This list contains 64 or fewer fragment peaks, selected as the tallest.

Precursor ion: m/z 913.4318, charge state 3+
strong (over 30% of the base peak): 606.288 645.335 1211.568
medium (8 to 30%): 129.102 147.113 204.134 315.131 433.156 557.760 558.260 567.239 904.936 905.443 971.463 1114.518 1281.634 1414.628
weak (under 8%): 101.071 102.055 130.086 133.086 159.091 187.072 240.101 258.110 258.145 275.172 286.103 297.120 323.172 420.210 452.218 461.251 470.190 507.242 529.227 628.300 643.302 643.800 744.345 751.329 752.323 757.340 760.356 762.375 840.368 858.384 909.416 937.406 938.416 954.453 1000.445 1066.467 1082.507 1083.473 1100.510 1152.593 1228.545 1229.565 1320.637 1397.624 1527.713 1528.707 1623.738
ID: VGAN(deam)GEVETLEQGELPPQEDPSWQK 99%
PTMs: deamidation on N4
Molecular formula: C118H180N30O45
Explained intensity: 75%
Bonds covered: 14 of 24
Measured neutral mass: 2737.274 Da
Peak identities: 101.071 immonium Q | 102.055 immonium E | 129.102 a2 | 130.086 y1-NH3 | 147.113 y1 | 159.091 immonium W | 187.072 int. AN(deam) | 258.110 int. EQ | 258.145 y2-NH3 | 275.172 y2 | 297.120 int. EQG-H2O | 315.131 int. EQG | 323.172 y5^2 | 461.251 y3 | 470.190 int. PQED | 529.227 b6 | 557.760 y9^2 | 558.260 y9^2 M+1 | 567.239 int. PPQED | 606.288 y10^2 | 628.300 b7 | 645.335 y5 | 757.340 b8 | 760.356 y6 | 840.368 b9-H2O | 858.384 b9 | 971.463 b10 | 1000.445 y8-NH3 | 1082.507 b11-H2O | 1083.473 b11-NH3 | 1100.510 b11 | 1114.518 y9 | 1211.568 y10 | 1414.628 b14 | 1527.713 b15 | 1528.707 b15 M+1
Another precursor seems to contribute: SSEEIESAFRALSSEGK (2+), giving 204.134 y2 | 420.210 y4 | 433.156 b4 | 507.242 y5 | 1152.593 y11 | 1320.637 b12

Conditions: Sampled organism(s): Homo sapiens. Recorded for this sample: method: Q Exactive, LC-MS/MS. Proteins were subjected to digestion with trypsin. The peptide ions were fragmented by HCD.